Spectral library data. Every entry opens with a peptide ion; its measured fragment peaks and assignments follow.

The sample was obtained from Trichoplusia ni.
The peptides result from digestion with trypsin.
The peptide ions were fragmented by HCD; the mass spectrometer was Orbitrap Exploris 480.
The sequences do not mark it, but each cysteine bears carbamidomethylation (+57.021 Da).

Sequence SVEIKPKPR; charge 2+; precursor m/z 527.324
120.082	132	?
129.103	390	?
145.377	23	?
147.113	28	?
159.114	577	a2
175.120	75	y1
187.109	492	b2
215.141	58	?
216.867	25	?
226.156	28	int KP
242.187	58	int IK
255.147	46	y2-NH3
272.173	67	y2
292.738	32	?
313.213	80	y5++
316.152	508	b3
369.756	57	y6++
401.242	39	a4
425.270	196	y7-H2O++
426.208	25	?
429.237	36	b4
434.276	137	y7++
480.292	48	y4-NH3
484.314	34	?
497.323	999	y4
515.831	25	?
535.276	36	?
625.419	372	y5
720.805	25	?
738.504	286	y6
793.358	26	?
809.651	24	?
849.532	33	y7-H2O
867.546	430	y7
ID confidence: 99%

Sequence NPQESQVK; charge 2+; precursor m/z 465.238
125.072	187	?
129.103	318	y1-H2O
130.087	261	y1-NH3
147.114	599	y1
153.067	40	?
167.083	73	?
168.067	54	?
184.109	133	a2
195.078	278	b2-NH3
196.062	36	?
198.125	61	int PQ-CO
212.104	71	b2
213.088	84	?
216.099	86	int SQ
226.120	140	int PQ
236.104	135	?
241.083	60	?
246.183	287	y2
264.100	154	?
281.126	56	?
300.656	45	?
306.110	280	?
315.170	37	int SQV
323.137	111	b3-NH3
327.132	108	int QES-H2O
340.165	54	b3
345.141	88	int QES
350.687	106	y6-H2O++
351.178	74	y6-NH3++
355.164	78	int PQE
356.232	47	y3-H2O
357.215	96	y3-NH3
364.685	126	?
365.149	44	?
374.242	57	y3
393.144	42	?
399.213	73	y7-H2O++
399.705	224	y7-NH3++
404.698	41	?
408.219	999	y7++
409.691	37	?
413.210	90	?
418.203	76	?
427.209	105	?
435.155	38	?
438.166	51	?
439.209	68	?
439.701	149	?
448.214	472	?
456.174	91	?
461.275	403	y4
570.255	75	int PQESQ
572.310	217	y5-H2O
590.319	700	y5
650.249	51	?
669.324	36	int PQESQV
682.357	34	?
683.342	87	?
700.367	137	y6-H2O
701.352	530	y6-NH3
718.378	419	y6
728.364	92	?
749.316	34	?
815.431	108	y7
ID confidence: 99%

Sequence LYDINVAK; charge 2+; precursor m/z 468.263
120.082	35	?
129.103	76	y1-H2O
130.087	31	y1-NH3
136.077	999	Imm-Y
147.114	80	y1
169.135	14	?
175.120	34	?
186.125	49	int NV-CO
200.141	29	y2-H2O
201.125	69	y2-NH3
214.120	64	int NV
218.151	151	y2
218.162	13	?
228.136	65	int IN
229.120	94	int DI
249.161	606	a2
251.104	11	int YD-CO
277.157	41	b2
279.100	39	int YD
285.157	51	int NVA
317.221	96	y3
327.206	44	int INV
339.690	13	?
343.163	377	int DIN
345.227	11	?
352.927	11	?
355.161	12	?
355.201	12	?
392.184	64	b3
393.142	13	?
396.231	49	?
397.211	14	?
398.242	18	int INVA
400.186	18	?
410.538	11	?
414.237	101	y4-NH3
431.264	137	y4
442.233	140	int DINV
460.755	43	?
485.277	11	?
492.214	34	?
496.246	14	?
506.228	79	int YDIN
513.270	27	?
516.273	23	?
522.269	22	?
525.276	85	?
544.349	156	y5
560.277	28	?
577.304	22	?
580.794	29	?
589.798	32	?
591.368	17	?
605.298	65	?
633.313	32	?
641.365	18	y6-H2O
642.353	29	y6-NH3
644.420	13	?
659.377	619	y6
661.345	12	?
669.361	14	?
739.336	17	?
777.432	19	?
822.441	348	y7
ID confidence: 99%